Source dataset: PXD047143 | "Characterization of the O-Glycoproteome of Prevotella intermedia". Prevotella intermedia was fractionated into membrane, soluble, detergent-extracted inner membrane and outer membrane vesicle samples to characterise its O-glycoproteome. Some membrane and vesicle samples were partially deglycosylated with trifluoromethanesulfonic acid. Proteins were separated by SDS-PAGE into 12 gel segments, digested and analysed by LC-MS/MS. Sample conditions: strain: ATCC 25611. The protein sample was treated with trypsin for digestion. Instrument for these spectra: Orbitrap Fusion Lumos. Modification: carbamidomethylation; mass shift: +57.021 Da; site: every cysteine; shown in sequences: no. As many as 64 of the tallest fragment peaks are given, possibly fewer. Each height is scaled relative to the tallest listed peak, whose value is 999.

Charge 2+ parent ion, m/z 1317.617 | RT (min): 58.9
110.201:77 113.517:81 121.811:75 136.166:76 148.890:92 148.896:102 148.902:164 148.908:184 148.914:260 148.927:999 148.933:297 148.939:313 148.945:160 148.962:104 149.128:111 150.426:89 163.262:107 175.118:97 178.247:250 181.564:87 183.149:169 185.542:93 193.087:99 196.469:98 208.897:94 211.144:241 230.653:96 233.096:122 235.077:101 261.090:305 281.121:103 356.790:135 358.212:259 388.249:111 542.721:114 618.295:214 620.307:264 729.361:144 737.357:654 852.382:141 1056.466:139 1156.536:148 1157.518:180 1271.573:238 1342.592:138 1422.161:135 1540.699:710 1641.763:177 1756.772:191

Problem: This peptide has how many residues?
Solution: 23 residues long.

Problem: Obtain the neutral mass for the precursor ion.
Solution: It is 2633.219 Da, since (m/z − 1.00728) × 2 gives that value.

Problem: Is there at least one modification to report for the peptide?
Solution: Yes, specifically deamidation on N17.

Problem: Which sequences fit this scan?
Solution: MEIPLFFDTPTANTGFN[Deamidated]EYAAQR - probable, 95%

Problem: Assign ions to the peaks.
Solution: 1540.699 = y14, 737.357 = y6, 261.090 = b2, 620.307 = internal PLFFD, 358.212 = internal PLF, 1271.573 = y11, 1756.772 = y16, 1157.518 = y10, 1641.763 = y15, 852.382 = y7, 1056.466 = y9, 1342.592 = y12, 233.096 = a2, 175.118 = y1

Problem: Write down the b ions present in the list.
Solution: b2.

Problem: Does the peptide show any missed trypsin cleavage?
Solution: None were missed.